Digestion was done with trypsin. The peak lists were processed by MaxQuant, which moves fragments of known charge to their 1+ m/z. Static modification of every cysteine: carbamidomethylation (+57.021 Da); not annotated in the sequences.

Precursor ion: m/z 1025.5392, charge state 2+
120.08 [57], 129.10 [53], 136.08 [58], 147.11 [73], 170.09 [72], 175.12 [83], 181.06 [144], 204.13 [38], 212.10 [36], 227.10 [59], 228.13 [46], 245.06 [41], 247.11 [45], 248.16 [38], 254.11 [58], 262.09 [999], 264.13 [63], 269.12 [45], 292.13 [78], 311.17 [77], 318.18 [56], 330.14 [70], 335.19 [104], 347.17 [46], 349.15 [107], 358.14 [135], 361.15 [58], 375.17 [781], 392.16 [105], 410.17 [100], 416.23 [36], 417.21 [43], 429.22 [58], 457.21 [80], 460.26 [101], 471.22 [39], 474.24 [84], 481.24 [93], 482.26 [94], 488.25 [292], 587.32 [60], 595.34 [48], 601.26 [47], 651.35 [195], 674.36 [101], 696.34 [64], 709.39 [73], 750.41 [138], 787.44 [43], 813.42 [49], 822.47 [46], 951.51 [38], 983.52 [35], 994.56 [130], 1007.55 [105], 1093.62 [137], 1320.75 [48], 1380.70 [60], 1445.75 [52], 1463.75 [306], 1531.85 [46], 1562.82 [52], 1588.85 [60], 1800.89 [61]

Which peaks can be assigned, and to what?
{"y1": 147.11, "y2": 204.13, "y3": 318.18, "y4": 481.24, "y6": 651.35, "y7": 750.41, "y10": 1007.55, "y14": 1463.75, "y15": 1562.82, "b2": 262.09, "b3": 375.17, "b4": 488.25, "b5": 587.32, "b7": 813.42, "y1-H2O": 129.10, "y14-H2O": 1445.75, "b2-NH3": 245.06, "b3-CH4SO": 311.17, "b3-NH3": 358.14, "b4-NH3": 471.22, "a3": 347.17, "a4": 460.26, "int. PE": 227.10, "int. VPEM": 457.21, "int. PEMVGS": 601.26, "imm Y": 136.08}

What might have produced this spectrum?
NM(ox)IIVPEMVGSIVGIYNGK
P(correct): 99%

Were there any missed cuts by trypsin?
None present.

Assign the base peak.
Ion: b2. m/z: 262.09. Corresponds to the first 2 residues (NM), charge 1+.